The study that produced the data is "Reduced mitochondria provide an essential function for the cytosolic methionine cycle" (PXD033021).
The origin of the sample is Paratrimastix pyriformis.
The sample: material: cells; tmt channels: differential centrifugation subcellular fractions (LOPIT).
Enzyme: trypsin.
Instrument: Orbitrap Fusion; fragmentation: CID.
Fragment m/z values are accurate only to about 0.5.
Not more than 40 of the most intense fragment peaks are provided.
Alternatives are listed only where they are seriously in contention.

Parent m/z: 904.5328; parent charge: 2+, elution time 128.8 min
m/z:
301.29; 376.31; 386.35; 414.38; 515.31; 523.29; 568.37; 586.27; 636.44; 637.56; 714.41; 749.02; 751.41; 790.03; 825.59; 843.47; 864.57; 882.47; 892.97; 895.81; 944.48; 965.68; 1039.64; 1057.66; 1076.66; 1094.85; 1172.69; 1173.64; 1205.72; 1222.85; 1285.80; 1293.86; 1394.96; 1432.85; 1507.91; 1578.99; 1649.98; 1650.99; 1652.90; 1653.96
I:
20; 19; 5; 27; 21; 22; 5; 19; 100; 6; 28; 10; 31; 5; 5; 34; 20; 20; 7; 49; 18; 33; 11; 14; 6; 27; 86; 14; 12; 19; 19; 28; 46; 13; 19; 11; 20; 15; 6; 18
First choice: [+229.1629]-AITAQETIDLFK[+229.1629]
Posterior probability: 0.99
Could also be: none close
Share of listed intensity explained: 87%
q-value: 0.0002
Source protein: NAD(P) transhydrogenase, mitochondrial (PAPYR_8461, B0F474)
Species: Paratrimastix pyriformis
Observed mass: 1807.051 Da
Order taken from the database: none
Interpreted peaks: 376.31 (y1) | 523.29 (y2) | 636.44 (y3) | 751.41 (y4) | 864.57 (y5) | 965.68 (y6) | 1094.85 (y7) | 1222.85 (y8) | 1293.86 (y9) | 1394.96 (y10) | 1507.91 (y11) | 301.29 (b1) | 414.38 (b2) | 515.31 (b3) | 586.27 (b4) | 714.41 (b5) | 843.47 (b6) | 944.48 (b7) | 1057.66 (b8) | 1172.69 (b9) | 1285.80 (b10) | 1432.85 (b11) | 1076.66 (y7-18) | 1205.72 (y8-17) | 568.37 (b4-18) | 825.59 (b6-18) | 1039.64 (b8-18) | 386.35 (a2) | 895.81 (prec-18^2+) | 637.56 (y3 isotope) | 1173.64 (b9 isotope)